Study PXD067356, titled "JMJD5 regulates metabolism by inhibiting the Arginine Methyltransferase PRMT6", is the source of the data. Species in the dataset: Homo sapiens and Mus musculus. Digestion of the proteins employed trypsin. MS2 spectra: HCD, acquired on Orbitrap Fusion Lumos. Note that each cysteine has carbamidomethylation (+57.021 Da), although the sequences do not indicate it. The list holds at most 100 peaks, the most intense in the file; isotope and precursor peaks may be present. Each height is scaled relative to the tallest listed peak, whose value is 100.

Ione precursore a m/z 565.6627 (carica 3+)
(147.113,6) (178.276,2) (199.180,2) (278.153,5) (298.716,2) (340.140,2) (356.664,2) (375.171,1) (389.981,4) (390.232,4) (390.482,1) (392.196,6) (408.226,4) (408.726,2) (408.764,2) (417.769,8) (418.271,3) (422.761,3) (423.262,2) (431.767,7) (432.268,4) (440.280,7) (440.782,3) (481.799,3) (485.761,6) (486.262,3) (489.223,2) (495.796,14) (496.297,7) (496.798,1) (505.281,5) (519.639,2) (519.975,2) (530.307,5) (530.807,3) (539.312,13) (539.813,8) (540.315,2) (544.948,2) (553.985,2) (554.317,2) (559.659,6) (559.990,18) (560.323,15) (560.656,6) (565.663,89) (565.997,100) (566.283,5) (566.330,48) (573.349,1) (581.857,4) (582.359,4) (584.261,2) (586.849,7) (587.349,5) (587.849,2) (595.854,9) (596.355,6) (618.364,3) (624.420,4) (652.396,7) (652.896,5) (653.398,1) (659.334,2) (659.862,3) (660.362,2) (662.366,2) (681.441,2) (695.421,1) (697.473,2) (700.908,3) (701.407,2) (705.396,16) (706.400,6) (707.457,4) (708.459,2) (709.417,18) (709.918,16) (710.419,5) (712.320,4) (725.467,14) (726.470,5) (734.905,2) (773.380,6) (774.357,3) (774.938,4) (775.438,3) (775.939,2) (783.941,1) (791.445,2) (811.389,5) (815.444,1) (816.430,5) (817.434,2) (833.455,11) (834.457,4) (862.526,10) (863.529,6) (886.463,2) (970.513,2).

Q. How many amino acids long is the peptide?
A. The peptide is 14 residues long.

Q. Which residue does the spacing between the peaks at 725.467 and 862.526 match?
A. With a residue mass of 137.059, histidine (H) matches the gap of 137.059.

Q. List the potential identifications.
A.
- ILRQLTHQSIINMK (very high, 99%)

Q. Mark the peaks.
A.
147.113	y1
199.180	a2
278.153	y2
375.171	y3-NH3
392.196	y3
408.226	y7-H2O++
408.726	y7-H2O++ isotope
422.761	b7-H2O++
423.262	b7-H2O++ isotope
431.767	b7++
432.268	b7++ isotope
485.761	y8++
486.262	y8++ isotope
495.796	b8++
496.297	b8++ isotope
496.798	b8++ 2nd isotope
505.281	y4
530.307	b9-H2O++
530.807	b9-H2O++ isotope
539.312	b9++
539.813	b9++ isotope
540.315	b9++ 2nd isotope
559.659	prec-H2O+++
559.990	prec-NH3+++
560.323	prec-NH3+++ isotope
560.656	prec-NH3+++ 2nd isotope
565.663	prec+++
565.997	prec+++ isotope
566.330	prec+++ 2nd isotope
586.849	b10-H2O++
587.349	b10-H2O++ isotope
587.849	b10-H2O++ 2nd isotope
595.854	b10++
596.355	b10++ isotope
618.364	y5
624.420	b5
652.396	b11++
652.896	b11++ isotope
653.398	b11++ 2nd isotope
697.473	a6
700.908	b12-NH3++
701.407	b12-NH3++ isotope
705.396	y6
706.400	y6 isotope
707.457	b6-H2O
708.459	b6-H2O isotope
709.417	b12++
709.918	b12++ isotope
710.419	b12++ 2nd isotope
725.467	b6
726.470	b6 isotope
734.905	y12++
774.938	b13++
775.438	b13++ isotope
775.939	b13++ 2nd isotope
791.445	y13++
815.444	y7-H2O
816.430	y7-NH3
817.434	y7-NH3 isotope
833.455	y7
834.457	y7 isotope
862.526	b7
863.529	b7 isotope
970.513	y8